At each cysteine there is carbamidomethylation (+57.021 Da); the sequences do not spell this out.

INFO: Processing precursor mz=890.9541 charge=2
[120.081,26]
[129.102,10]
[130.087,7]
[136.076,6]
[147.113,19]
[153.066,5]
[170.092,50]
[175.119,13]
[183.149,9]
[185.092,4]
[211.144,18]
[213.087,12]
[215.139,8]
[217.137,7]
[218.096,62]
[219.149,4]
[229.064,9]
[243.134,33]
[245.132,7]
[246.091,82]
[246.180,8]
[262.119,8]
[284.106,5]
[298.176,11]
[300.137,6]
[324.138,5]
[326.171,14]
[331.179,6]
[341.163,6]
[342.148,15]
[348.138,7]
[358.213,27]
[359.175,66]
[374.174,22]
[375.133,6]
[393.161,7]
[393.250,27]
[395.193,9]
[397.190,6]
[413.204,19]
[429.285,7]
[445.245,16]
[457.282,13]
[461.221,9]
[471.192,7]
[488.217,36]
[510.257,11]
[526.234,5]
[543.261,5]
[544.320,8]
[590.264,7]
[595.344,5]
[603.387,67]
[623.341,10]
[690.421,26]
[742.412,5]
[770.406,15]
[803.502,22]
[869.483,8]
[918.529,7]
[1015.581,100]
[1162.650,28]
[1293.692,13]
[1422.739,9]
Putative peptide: NMLEMFPDISPIFVK
Chance of being right: 0.99
Modified residues: none
Molecular formula: C83H129N17O22S2
Calculated mass: 1779.8940 Da
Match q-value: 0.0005
Precursor neutral mass: 1779.894 Da
Order taken from the database: N1-M2, P11-I12
Annotated peaks: [(120.081, "immonium F"), (129.102, "y1-H2O"), (130.087, "y1-NH3"), (147.113, "y1"), (183.149, "int PI-CO"), (185.092, "int SP"), (211.144, "int PI"), (213.087, "int PD"), (215.139, "int LE-CO"), (217.137, "int ML-CO"), (218.096, "a2"), (229.064, "b2-NH3"), (243.134, "int LE"), (245.132, "int ML"), (246.091, "b2"), (246.180, "y2"), (298.176, "int ISP"), (326.171, "int PDI"), (331.179, "a3"), (341.163, "b3-H2O"), (342.148, "b3-NH3"), (358.213, "int PIF"), (359.175, "b3"), (374.174, "int MLE"), (393.250, "y3"), (413.204, "int PDIS"), (445.245, "int SPIF"), (457.282, "int PIFV"), (471.192, "b4-NH3"), (488.217, "b4"), (510.257, "int PDISP"), (603.387, "y5"), (623.341, "int PDISPI"), (690.421, "y6"), (803.502, "y7"), (918.529, "y8"), (1015.581, "y9"), (1162.650, "y10"), (1293.692, "y11"), (1422.739, "y12")]

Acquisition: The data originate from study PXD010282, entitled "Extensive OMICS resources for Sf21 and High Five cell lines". Species in the dataset: Spodoptera frugiperda and Trichoplusia ni. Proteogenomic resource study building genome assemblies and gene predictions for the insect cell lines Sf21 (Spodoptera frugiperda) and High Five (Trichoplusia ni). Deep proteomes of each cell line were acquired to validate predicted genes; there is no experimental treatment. Enzyme used for proteolysis: trypsin. Fragment m/z values are singly charged equivalents where a charge could be assigned, and as recorded otherwise.